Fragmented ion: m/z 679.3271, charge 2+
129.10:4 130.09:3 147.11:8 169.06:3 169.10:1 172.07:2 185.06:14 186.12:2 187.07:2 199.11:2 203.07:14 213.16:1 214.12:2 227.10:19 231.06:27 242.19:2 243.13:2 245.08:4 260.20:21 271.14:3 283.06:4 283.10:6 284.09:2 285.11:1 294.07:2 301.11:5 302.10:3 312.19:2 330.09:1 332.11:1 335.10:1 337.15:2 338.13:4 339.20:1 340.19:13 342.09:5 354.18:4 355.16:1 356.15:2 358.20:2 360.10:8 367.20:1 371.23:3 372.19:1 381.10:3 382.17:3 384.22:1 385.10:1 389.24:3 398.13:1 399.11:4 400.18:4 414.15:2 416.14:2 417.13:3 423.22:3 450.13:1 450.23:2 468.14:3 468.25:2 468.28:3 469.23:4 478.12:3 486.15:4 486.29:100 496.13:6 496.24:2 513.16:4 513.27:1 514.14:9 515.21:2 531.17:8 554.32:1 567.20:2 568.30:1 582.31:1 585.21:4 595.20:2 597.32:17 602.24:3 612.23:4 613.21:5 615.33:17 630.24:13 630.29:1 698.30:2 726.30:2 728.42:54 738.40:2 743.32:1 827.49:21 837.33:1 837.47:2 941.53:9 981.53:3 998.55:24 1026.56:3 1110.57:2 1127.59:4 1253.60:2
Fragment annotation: 147.11 -> y1, 260.20 -> y2, 389.24 -> y3, 486.29 -> y4, 615.33 -> y5, 728.42 -> y6, 827.49 -> y7, 941.53 -> y8, 998.55 -> y9, 1127.59 -> y10, 231.06 -> b2, 360.10 -> b3, 417.13 -> b4, 531.17 -> b5, 630.24 -> b6, 743.32 -> b7, 129.10 -> y1-H2O, 130.09 -> y1-NH3, 242.19 -> y2-H2O, 371.23 -> y3-H2O, 468.28 -> y4-H2O, 597.32 -> y5-H2O, 981.53 -> y9-NH3, 1110.57 -> y10-NH3, 342.09 -> b3-H2O, 399.11 -> b4-H2O, 513.16 -> b5-H2O, 514.14 -> b5-NH3, 612.23 -> b6-H2O, 613.21 -> b6-NH3, 726.30 -> b7-NH3, 203.07 -> a2, 332.11 -> a3, 602.24 -> a6, 169.06 -> internal EG-H2O, 172.07 -> internal GN, 186.12 -> internal NV-CO, 187.07 -> internal EG, 199.11 -> internal EP-CO, 213.16 -> internal VL, 214.12 -> internal NV, 227.10 -> internal EP, 243.13 -> internal LE, 245.08 -> internal DE, 271.14 -> internal GNV, 283.10 -> internal EGN-H2O, 284.09 -> internal DEG-H2O, 301.11 -> internal EGN, 302.10 -> internal DEG, 338.13 -> internal EPE-H2O, 340.19 -> internal LEP, 356.15 -> internal EPE, 384.22 -> internal GNVL, 400.18 -> internal EGNV, 416.14 -> internal DEGN, 469.23 -> internal LEPE
Suggested sequence: DDEGNVLEPEIK, 99%
Modifications: none
Formula: C57H92N14O24
Calculated monoisotopic mass: 1356.6409 Da
Precursor error: -0.9 ppm
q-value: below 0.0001
Source protein: DUF3857 domain-containing protein (Fjoh_1568, A5FJM6)
Location: 207-218
Organism: Flavobacterium johnsoniae
Precursor neutral mass: 1356.640 Da
Residues whose order the peaks leave open: none

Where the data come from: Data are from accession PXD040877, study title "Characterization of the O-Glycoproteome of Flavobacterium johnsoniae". The sample originates from Flavobacterium johnsoniae UW101. Experimental condition: strain: UW101; extract: SDS-PAGE gel bands, trypsin digest. Digestion was done with trypsin. Mass spectrometer used: Orbitrap Fusion Lumos.